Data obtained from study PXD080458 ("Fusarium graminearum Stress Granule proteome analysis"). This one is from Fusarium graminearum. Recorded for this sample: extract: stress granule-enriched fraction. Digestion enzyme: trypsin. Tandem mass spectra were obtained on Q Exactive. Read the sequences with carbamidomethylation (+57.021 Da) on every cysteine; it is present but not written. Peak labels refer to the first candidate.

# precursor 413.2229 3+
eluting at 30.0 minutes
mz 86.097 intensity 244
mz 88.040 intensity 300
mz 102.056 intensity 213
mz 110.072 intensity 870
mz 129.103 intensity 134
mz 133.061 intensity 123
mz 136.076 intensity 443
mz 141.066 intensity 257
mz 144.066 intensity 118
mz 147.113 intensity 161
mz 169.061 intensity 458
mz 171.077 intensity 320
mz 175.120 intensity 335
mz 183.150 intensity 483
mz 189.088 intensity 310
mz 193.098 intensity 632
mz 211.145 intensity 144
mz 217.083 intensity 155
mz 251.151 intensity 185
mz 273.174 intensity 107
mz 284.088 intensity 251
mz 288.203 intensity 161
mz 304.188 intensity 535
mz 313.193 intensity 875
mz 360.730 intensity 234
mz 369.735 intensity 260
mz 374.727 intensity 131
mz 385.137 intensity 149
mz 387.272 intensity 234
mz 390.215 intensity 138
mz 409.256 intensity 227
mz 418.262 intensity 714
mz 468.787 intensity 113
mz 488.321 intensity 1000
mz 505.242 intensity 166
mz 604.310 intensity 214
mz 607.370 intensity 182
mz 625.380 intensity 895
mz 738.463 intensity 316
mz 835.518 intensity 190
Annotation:
488.321 y4
625.380 y5
313.193 y5++
110.072 Imm-H
418.262 y7++
304.188 y5-H2O++
183.150 int PL-CO
169.061 b2-H2O
175.120 y1
738.463 y6
189.088 int DT-CO
88.040 Imm-D
369.735 y6++
284.088 b3-H2O
86.097 Imm-L/I
360.730 y6-H2O++
387.272 y3
409.256 y7-H2O++
102.056 a1
835.518 y7
251.151 int LH
607.370 y5-H2O
288.203 y2
217.083 int DT
385.137 b4-H2O
211.145 int PL
468.787 y8++
Sequence: EGDTPLHTVIR (confident, 99%)
Elemental formula: C53H88N16O18 | Theoretical neutral mass: 1236.6463 Da | Mass error: +0.5 ppm | Share of listed intensity explained: 77%